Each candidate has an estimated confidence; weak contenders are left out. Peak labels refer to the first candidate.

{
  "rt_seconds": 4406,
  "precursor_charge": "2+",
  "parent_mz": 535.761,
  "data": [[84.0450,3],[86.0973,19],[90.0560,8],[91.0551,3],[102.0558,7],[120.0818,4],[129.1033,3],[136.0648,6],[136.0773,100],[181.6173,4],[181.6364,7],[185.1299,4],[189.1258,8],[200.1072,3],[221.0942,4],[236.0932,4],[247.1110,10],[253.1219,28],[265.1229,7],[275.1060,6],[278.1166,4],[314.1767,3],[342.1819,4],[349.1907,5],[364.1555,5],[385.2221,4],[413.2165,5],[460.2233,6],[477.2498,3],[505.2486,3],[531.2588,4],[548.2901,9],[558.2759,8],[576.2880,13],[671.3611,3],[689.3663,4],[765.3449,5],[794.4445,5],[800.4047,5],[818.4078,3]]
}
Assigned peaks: 90.0560 y1; 253.1219 y2; 221.0942 b2; 278.1166 b3; 505.2486 b6; 576.2880 b7; 689.3663 b8; 818.4078 b9; 364.1555 y3-H2O; 558.2759 b7-H2O; 671.3611 b8-H2O; 800.4047 b9-H2O; 477.2498 a6; 548.2901 a7; 185.1299 int AI; 200.1072 int GAA; 314.1767 int AIE; 84.0450 immonium E-H2O; 86.0973 immonium L/I; 102.0558 immonium E; 136.0773 immonium Y
Candidate sequences:
  YGGVGAAIEYA, probability 0.99
Matched intensity: 71%
Precursor neutral mass: 1069.507 Da
Peptide ends: one end was not made by the enzyme

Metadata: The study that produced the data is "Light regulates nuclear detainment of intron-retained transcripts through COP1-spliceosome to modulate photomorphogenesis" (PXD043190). organism=Arabidopsis thaliana. Sample conditions: genotype: DCS2 overexpression (YFP tag); treatment: immunoprecipitation bait DCS2 (YFP tag). Digestion enzyme: trypsin. Which instrument and fragmentation? Orbitrap Fusion and HCD.